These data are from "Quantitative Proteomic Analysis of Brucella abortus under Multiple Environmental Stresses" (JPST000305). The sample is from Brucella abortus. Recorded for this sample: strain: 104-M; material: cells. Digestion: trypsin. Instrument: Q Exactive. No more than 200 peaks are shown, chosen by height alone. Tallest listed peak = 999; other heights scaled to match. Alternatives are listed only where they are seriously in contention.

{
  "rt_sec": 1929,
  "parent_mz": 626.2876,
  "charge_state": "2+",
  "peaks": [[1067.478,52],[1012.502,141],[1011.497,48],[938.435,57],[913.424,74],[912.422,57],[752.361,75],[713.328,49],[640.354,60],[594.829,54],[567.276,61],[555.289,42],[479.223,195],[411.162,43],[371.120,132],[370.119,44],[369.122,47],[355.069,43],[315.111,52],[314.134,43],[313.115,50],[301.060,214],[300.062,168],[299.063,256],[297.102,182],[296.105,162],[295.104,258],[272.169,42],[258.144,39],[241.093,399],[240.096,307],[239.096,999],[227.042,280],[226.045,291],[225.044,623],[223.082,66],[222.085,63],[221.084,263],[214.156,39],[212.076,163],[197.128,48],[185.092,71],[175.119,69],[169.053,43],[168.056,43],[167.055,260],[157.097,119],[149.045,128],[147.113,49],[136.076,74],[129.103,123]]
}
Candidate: SPEWNAEYQK
How sure: probable
Modifications: none
Calculated monoisotopic mass: 1250.5568 Da
Error: +3.1 ppm
Explained intensity: 10%
Bonds covered: 5 of 9
Protein match: DUF459 domain-containing protein (BruAb2_0057, Q57A26)
Position in protein: 186-195
Neutral mass: 1250.561 Da
Interpreted peaks: 129.103 is y1-H2O+, 136.076 is imm Y, 147.113 is y1+, 157.097 is a2+, 185.092 is b2+, 258.144 is y2-NH3+, 314.134 is b3+, 567.276 is y4+, 752.361 is y6+, 938.435 is y7+, 1067.478 is y8+